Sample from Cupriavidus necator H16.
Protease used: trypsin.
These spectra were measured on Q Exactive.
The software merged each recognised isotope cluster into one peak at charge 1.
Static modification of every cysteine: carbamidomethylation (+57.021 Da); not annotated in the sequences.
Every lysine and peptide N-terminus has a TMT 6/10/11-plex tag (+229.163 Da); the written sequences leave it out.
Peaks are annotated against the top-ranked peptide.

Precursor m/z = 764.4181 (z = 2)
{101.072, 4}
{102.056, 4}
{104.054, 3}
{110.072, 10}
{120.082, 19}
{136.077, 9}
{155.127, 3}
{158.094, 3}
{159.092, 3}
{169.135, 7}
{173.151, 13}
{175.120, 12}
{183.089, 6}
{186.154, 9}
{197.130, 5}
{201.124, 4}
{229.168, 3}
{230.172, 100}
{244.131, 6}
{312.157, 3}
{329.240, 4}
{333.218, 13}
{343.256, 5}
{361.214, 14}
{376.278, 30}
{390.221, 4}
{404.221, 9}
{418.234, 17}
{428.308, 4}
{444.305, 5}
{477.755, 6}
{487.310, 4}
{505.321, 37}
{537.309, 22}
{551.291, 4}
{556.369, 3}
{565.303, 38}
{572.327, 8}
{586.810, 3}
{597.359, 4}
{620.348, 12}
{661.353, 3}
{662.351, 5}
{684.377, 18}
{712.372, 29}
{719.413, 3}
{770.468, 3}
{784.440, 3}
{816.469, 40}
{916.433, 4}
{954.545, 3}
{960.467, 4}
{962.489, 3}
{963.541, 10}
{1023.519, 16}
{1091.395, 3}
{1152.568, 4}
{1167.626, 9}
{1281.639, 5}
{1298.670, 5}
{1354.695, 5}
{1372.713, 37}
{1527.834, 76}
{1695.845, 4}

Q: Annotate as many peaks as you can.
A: 376.278 is y1 +K; 505.321 is y2 +E; 620.348 is y3 +D; 719.413 is y4 +V; 816.469 is y5 +P; 963.541 is y6 +F; 1167.626 is y8 +GF; 361.214 is b1 +M; 418.234 is b2 +G; 565.303 is b3 +F; 712.372 is b4 +F; 1023.519 is b7 +PVD; 1152.568 is b8 +E; 487.310 is y2-H2O; 333.218 is a1; 537.309 is a3; 684.377 is a4; 1527.834 is precursor; 169.135 is int PV-CO; 197.130 is int PV; 312.157 is int PVD; 102.056 is immonium E; 104.054 is immonium M; 120.082 is immonium F; 230.172 is cleaved tag

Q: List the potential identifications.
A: MGFFPVDEK
Match confidence: 99%
Other candidates: n/a

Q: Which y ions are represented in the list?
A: y1, y2, y3, y4, y5, y6 and y8.

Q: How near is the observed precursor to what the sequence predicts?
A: Referenced to the computed m/z of 764.4177, the error is +0.5 ppm.

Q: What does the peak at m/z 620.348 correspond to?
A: Peak at m/z 620.348, assigned y3: the last 3 residues (DEK), charge 1+.